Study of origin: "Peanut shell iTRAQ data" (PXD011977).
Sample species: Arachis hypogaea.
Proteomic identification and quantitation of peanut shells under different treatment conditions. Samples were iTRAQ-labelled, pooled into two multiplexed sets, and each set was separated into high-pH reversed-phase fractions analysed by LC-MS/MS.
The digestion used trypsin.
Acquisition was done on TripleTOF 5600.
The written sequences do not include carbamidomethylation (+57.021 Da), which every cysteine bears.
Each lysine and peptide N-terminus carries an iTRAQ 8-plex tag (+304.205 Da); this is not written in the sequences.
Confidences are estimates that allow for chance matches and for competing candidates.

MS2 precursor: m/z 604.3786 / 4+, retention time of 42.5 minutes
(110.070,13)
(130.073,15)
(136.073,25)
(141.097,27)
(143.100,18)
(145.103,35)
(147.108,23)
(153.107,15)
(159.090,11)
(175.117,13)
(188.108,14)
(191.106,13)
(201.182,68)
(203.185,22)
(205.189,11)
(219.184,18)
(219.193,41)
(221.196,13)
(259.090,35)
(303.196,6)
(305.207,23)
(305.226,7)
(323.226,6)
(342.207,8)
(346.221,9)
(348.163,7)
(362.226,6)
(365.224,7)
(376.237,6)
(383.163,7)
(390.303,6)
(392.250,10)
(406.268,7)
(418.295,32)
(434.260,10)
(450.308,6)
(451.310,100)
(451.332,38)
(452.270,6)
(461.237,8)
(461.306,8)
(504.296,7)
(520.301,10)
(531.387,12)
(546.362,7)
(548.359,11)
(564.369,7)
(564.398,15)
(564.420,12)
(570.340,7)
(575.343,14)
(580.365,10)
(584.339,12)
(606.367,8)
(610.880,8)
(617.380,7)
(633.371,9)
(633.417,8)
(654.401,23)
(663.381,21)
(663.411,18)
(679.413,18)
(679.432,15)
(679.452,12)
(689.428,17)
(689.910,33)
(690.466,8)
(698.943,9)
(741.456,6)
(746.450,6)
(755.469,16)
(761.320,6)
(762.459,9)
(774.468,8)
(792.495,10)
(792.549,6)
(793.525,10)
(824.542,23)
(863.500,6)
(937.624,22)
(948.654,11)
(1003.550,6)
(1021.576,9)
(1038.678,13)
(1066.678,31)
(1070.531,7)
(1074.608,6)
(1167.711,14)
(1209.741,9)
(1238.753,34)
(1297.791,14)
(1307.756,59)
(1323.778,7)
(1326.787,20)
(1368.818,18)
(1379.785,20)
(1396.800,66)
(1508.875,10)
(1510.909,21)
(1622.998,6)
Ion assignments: 392.250 b1, 451.310 y1, 564.398 y2, 580.365 y8-NH3^2, 610.880 b6-H2O^2, 654.401 b7-H2O^2, 663.411 b7^2, 679.432 y3, 689.910 b8-H2O^2, 746.450 b9-H2O^2, 755.469 b9^2, 824.542 b2, 937.624 b3, 1038.678 a4, 1066.678 b4, 1167.711 b5, 1238.753 b6, 1307.756 b7-H2O, 1368.818 a8, 1379.785 b8-NH3, 1396.800 b8, 1622.998 b10
Top candidate: SKLETASALLLDLK [secure]
Error: -2.9 ppm | Matched intensity: 35% | Bond coverage: 13 of 13 | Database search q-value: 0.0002 | Precursor neutral mass: 2413.485 Da | Residues whose order the peaks leave open: none